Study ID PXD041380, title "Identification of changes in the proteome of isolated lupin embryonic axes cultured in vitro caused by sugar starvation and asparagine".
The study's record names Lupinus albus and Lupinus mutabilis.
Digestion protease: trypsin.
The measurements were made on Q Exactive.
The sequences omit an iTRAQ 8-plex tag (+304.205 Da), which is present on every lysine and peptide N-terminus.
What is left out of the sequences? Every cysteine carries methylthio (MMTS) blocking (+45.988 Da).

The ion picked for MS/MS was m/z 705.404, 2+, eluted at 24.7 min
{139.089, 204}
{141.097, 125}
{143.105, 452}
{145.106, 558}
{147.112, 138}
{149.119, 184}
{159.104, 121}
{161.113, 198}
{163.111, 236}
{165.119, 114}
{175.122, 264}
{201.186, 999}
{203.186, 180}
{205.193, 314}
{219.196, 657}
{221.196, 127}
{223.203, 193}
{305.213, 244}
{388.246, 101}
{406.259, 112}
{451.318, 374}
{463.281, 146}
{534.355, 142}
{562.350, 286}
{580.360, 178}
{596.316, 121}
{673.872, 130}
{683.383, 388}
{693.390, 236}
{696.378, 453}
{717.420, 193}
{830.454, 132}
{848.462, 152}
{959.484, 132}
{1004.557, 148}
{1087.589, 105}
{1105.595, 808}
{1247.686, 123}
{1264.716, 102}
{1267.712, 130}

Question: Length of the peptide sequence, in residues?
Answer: Residue count: 7.

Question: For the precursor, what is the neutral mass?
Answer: 1408.793 Da, which is the difference m/z − 1.00728 multiplied by 2.

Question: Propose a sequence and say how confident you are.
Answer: TGVMHEK [secure, 99%]

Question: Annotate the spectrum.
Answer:
  451.318 y1
  580.360 y2
  717.420 y3
  848.462 y4
  1004.557 y6
  406.259 b1
  463.281 b2
  562.350 b3
  693.390 b4
  830.454 b5
  959.484 b6
  534.355 a3
  305.213 tag ion

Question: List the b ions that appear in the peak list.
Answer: b1, b2, b3, b4, b5 and b6.

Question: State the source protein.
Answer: Trehalase (Lalb_Chr05g0223881, A0A6A4QKM0, Lupinus albus), residues 291 to 297 (not unique: other genes encoding it, 1).

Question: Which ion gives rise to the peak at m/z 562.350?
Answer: At m/z 562.350 the ion is b3, which denotes the first 3 residues (TGV), charge 1+.

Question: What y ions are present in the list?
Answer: y1, y2, y3, y4 and y6.